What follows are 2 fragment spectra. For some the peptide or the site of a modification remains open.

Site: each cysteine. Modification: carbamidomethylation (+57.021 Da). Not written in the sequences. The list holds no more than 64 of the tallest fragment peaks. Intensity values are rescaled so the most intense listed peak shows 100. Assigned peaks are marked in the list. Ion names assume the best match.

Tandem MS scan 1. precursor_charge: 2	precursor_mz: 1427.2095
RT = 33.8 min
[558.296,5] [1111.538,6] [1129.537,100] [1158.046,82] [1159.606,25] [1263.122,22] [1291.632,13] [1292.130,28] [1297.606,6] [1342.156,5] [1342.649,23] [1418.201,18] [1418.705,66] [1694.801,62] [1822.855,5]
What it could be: no peptide assigned

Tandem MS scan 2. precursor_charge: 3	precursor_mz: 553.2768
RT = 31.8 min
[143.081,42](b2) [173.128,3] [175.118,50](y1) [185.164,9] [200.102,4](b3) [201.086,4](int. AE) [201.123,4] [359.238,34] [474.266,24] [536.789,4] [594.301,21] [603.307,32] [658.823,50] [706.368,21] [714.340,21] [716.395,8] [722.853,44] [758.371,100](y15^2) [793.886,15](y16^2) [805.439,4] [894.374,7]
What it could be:
1) AAGVSPGTGGREGAEWR (0.35)

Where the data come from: The material is from Homo sapiens. Protease for the digest: trypsin. Tandem mass spectra were obtained on Q Exactive HF.